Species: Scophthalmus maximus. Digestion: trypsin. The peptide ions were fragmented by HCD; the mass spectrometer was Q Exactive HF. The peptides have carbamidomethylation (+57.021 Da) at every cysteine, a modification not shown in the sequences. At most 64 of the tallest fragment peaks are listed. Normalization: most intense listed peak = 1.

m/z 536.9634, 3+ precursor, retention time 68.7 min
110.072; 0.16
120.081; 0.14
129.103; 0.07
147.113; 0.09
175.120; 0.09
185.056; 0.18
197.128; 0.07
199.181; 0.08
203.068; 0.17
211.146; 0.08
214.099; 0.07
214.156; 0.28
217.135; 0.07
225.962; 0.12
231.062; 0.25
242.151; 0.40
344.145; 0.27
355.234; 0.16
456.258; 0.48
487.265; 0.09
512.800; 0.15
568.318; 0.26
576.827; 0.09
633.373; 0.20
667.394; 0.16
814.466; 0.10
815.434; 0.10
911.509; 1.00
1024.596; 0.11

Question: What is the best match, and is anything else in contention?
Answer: DDLIQIPFHEIIR (very strong)

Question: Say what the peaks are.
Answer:
immonium H	110.072
immonium F	120.081
y1+	175.120
a2+	203.068
internal IP	211.146
internal IQ-CO	214.156
b2+	231.062
internal IQ	242.151
b3+	344.145
internal LIQ	355.234
y7++	456.258
y8++	512.800
y9-NH3++	568.318
y9++	576.827
y10++	633.373
y5+	667.394
y6+	814.466
y7+	911.509
y8+	1024.596

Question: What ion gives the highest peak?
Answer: Assignment for m/z 911.509: y7+, i.e. the last 7 residues (PFHEIIR), charge 1+.

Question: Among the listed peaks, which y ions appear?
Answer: y1, y5, y6, y7, y8, y9 and y10.

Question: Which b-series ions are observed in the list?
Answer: b2 and b3.